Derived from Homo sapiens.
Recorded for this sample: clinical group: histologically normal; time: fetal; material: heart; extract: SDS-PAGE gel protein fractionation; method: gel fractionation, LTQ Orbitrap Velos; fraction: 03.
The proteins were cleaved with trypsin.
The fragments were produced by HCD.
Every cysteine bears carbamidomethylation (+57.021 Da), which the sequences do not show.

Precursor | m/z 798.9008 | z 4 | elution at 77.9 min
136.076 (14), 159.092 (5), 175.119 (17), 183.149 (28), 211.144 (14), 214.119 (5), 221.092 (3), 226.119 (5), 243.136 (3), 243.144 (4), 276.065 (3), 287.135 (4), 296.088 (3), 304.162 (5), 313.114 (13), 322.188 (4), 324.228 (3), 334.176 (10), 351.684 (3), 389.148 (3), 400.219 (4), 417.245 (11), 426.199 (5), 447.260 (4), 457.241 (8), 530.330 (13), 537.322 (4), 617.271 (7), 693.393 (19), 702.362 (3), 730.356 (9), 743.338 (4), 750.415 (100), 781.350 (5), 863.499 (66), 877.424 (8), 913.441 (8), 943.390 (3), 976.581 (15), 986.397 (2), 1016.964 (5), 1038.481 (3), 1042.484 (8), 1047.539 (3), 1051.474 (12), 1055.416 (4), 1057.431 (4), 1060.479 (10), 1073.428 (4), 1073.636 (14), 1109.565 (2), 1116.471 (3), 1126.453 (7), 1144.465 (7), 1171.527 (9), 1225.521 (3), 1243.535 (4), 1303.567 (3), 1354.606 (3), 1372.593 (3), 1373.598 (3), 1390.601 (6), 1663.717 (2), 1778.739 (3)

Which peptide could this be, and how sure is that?
VNKDCIFVAWDRPDSDGGSPIIGYLIER (confidence 99%)

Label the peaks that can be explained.
ion	m/z
Y immonium	136.076
W immonium	159.092
y1	175.119
PI-CO internal	183.149
PI internal	211.144
b2	214.119
GY internal	221.092
IE internal	243.136
NK internal	243.144
DC internal	276.065
y2-NH3	287.135
y2	304.162
PII internal	324.228
IGY internal	334.176
DCI internal	389.148
y3-NH3	400.219
y3	417.245
IIGY internal	447.260
b4	457.241
y4	530.330
y9^2	537.322
b5	617.271
y5	693.393
a6	702.362
b6	730.356
y6	750.415
y7	863.499
b7	877.424
y8	976.581
b18^2	1016.964
b9	1047.539
b19-H2O^2	1051.474
b19^2	1060.479
y9	1073.636